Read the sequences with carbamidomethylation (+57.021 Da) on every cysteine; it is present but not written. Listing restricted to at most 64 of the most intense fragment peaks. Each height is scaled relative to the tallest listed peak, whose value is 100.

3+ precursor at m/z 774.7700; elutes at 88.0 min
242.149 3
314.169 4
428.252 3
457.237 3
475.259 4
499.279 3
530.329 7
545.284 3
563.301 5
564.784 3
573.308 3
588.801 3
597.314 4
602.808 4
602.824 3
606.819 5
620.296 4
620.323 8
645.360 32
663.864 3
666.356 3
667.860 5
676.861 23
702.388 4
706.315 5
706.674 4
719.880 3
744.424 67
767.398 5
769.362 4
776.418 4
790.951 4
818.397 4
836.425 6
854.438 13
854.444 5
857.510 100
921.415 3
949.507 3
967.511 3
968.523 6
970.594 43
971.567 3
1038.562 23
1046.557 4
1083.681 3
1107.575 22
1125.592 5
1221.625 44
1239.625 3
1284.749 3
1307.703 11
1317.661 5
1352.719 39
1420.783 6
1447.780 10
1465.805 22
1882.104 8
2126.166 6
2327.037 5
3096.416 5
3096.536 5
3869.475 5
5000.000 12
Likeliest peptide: QLIHSSTSIATNLVIVDEILR (leaning, 75%)
Neutral mass: 2321.288 Da
Annotation: b2+ at 242.149, TNLV internal at 428.252, b4-NH3+ at 475.259, y4+ at 530.329, y5+ at 645.360, b6+ at 666.356, y6+ at 744.424, b7+ at 767.398, b8-H2O+ at 836.425, b8+ at 854.438, y7+ at 857.510, b9-H2O+ at 949.507, b9+ at 967.511, b10+ at 1038.562, y11+ at 1284.749, b14-H2O+ at 1447.780, b14+ at 1465.805

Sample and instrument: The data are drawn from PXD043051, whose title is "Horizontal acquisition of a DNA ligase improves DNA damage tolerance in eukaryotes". The sample under study is from Adineta vaga. Protease for the digest: trypsin. Analysis was carried out on timsTOF Pro.